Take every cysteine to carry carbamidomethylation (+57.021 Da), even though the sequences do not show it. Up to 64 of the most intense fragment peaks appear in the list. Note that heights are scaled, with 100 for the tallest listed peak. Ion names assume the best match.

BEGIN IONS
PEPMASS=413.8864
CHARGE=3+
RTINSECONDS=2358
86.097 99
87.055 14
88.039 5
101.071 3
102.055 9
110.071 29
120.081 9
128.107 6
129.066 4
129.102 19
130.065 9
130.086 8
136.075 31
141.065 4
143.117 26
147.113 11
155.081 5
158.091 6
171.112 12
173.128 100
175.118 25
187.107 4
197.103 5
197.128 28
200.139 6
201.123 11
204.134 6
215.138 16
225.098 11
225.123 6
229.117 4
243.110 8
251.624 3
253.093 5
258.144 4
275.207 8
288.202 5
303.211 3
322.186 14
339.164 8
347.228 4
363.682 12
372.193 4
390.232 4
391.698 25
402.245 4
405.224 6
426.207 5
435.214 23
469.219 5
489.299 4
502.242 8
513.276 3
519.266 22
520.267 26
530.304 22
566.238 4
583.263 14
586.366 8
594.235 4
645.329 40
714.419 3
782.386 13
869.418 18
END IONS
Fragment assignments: 175.118 = y1 +R; 288.202 = y2 +L; 402.245 = y3 +N; 530.304 = y4 +Q; 645.329 = y5 +D; 782.386 = y6 +H; 391.698 = y6++; 869.418 = y7 +S; 435.214 = y7++; 520.267 = y9++ +GL; 201.123 = b2 +SL; 258.144 = b3 +G; 158.091 = y1-NH3; 513.276 = y4-NH3; 426.207 = y7-H2O++; 173.128 = a2; 143.117 = int LG-CO; 171.112 = int LG; 197.103 = int SH-CO; 225.098 = int SH; 243.110 = int QN; 253.093 = int HD; 86.097 = immonium L/I; 87.055 = immonium N; 88.039 = immonium D; 101.071 = immonium Q; 110.071 = immonium H
Likeliest peptide: SLGLSHDQNLR
Assignment confidence: confident
Chemical formula: C51H86N18O18 | Monoisotopic mass: 1238.6367 Da | Precursor mass error: +0.5 ppm | Matched intensity: 63% | Bonds covered: 9 of 10 | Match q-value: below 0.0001

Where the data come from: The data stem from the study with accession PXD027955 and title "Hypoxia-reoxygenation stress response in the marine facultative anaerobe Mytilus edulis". Sample origin: Mytilus edulis. Proteolytic enzyme: trypsin. Acquisition was done on Q Exactive.